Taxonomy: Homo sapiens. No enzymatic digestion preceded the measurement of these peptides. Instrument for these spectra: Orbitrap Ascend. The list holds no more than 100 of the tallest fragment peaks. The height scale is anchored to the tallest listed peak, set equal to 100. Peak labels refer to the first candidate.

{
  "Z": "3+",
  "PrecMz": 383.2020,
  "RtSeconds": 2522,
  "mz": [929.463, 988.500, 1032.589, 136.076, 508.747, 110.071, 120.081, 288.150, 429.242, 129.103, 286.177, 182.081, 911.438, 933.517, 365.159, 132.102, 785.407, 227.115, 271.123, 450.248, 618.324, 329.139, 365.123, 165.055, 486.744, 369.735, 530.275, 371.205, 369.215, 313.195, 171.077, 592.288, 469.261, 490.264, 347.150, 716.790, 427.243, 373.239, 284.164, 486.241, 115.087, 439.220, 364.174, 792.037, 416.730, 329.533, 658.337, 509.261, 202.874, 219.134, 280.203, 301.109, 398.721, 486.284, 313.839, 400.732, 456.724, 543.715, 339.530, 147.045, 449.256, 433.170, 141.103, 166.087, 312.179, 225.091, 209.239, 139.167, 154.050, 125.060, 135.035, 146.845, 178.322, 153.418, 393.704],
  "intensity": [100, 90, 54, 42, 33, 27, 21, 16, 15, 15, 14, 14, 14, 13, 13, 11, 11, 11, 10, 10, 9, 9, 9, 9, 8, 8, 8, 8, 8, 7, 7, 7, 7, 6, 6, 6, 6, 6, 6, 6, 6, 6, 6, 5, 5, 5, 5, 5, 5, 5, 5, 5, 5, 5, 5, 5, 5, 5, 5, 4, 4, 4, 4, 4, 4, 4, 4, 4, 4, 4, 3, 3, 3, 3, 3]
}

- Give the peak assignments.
  y1 (132.10), y2 (219.13), y4 (490.26), y5 (618.32), b2 (288.15), b4 (530.28), b5 (658.34), b7 (929.46), b8^2 (508.75), b2-17 (271.12), b6-18^2 (398.72), b7-18 (911.44), b7-17^2 (456.72), a3 (373.24)

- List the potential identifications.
  MRLEQRDSL
Estimated confidence: 0.99

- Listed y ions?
  y1, y2, y4 and y5.